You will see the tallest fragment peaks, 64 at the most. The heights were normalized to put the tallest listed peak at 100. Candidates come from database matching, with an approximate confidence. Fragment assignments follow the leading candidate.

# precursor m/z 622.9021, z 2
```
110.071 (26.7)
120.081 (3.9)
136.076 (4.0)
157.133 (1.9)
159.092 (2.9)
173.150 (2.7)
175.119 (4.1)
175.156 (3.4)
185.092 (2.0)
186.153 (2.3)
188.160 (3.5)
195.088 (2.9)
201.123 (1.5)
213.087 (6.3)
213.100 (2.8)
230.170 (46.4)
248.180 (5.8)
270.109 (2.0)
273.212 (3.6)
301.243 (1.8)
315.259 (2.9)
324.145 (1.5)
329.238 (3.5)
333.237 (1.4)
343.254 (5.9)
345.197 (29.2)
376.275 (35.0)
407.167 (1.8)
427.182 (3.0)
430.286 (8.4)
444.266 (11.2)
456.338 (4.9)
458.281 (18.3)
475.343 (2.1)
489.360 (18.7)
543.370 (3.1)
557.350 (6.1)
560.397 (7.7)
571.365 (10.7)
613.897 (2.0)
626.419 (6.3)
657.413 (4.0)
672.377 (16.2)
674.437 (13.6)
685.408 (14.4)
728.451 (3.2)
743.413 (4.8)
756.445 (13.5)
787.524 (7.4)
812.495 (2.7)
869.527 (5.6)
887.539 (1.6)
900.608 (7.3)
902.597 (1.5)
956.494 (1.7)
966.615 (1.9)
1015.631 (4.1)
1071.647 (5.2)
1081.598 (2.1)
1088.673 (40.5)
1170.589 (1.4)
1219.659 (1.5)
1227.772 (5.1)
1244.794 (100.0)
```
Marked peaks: y1 +K[TMT6plex] (376.275), y2 +L (489.360), y3 +A (560.397), y4 +N (674.437), y5 +L (787.524), y6 +L (900.608), b1 +[TMT6plex]-D (345.197), b2 +L (458.281), b3 +L (571.365), b4 +N (685.408), b5 +A (756.445), b6 +L (869.527), y4-17 (657.413), a2 (430.286), a3 (543.370), a5 (728.451), parent-18^2+ (613.897), parent (1244.794), whole tag (230.170)
Peptide candidates: {"[TMT6plex]-DLLNALK[TMT6plex]": "50%", "[TMT6plex]-DILNAIK[TMT6plex]": "50%"}
Precursor neutral mass: 1243.790 Da

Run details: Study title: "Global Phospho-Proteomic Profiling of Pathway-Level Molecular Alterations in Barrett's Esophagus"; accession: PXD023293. The sample material stems from Homo sapiens. Conditions of this sample: material: esophageal biopsy; multiplexed: Barrett's esophagus, paired adjacent normal and non-Barrett's control biopsies. Cleaved with trypsin. Mass spectrometer used: Q Exactive HF-X. Fragments with a clear isotope pattern were recalculated as singly charged ions.